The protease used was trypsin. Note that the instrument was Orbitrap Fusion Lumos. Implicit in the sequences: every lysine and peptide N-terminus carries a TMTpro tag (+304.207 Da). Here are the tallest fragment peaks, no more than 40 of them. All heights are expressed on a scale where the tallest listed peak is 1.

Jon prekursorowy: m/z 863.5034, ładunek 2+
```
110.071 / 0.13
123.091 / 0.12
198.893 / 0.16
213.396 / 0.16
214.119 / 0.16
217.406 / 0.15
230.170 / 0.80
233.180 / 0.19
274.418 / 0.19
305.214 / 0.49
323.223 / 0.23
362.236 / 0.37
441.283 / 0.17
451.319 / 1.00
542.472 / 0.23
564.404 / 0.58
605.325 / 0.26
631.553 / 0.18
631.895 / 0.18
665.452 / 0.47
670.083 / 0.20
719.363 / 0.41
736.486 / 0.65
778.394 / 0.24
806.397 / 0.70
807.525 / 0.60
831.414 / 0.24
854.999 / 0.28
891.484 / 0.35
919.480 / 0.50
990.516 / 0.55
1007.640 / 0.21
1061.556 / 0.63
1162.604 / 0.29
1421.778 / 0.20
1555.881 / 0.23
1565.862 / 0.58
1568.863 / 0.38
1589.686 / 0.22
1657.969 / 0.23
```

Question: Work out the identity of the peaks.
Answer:
- 451.319: y1 +K
- 564.404: y2 +L
- 665.452: y3 +T
- 736.486: y4 +A
- 807.525: y5 +A
- 1007.640: y7 +SL
- 362.236: b1 +G
- 605.325: b3 +NE
- 719.363: b4 +N
- 806.397: b5 +S
- 919.480: b6 +L
- 990.516: b7 +A
- 1061.556: b8 +A
- 1162.604: b9 +T
- 891.484: a6
- 305.214: whole tag

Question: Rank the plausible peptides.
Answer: GNENSLAATLK, 99%

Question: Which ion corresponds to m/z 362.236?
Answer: That's b1 at m/z 362.236, in other words the first residue (G), charge 1+.